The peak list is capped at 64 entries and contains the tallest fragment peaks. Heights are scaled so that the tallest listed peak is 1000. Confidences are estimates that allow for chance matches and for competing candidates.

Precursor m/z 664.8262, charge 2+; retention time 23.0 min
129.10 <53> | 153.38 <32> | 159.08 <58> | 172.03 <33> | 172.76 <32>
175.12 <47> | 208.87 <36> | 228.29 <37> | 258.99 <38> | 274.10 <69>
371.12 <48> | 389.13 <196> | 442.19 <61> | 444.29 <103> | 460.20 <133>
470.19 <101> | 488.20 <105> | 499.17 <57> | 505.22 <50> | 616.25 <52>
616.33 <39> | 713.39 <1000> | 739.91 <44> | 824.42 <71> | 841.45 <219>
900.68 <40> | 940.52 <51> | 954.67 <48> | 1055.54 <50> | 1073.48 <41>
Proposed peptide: TGDDVQPGDVAVR
Assignment confidence: 99%
Chemical formula: C54H89N17O22
Mass error: +0.8 ppm
Intensity explained: 80%
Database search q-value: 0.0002
Species: Mycolicibacterium smegmatis
Labelled peaks: 175.12 y1, 444.29 y4, 616.33 y6, 713.39 y7, 841.45 y8, 940.52 y9, 1055.54 y10, 159.08 b2, 274.10 b3, 389.13 b4, 488.20 b5, 616.25 b6, 824.42 y8-NH3, 371.12 b4-H2O, 470.19 b5-H2O, 460.20 a5

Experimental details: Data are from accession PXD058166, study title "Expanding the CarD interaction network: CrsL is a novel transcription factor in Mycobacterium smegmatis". The sample was prepared from Mycolicibacterium smegmatis. Recorded for this sample: material: cells; genotype: CarD-FLAG; treatment: anhydrotetracycline induction; dose: 1 ng/mL anhydrotetracycline; time: stationary phase (24 h); medium: Middlebrook 7H9 with 0.2% glycerol and 0.05% Tween 80; extract: anti-FLAG immunoprecipitation eluate. Digestion was done with trypsin. Mass spectrometer Orbitrap Fusion Lumos, fragmentation HCD.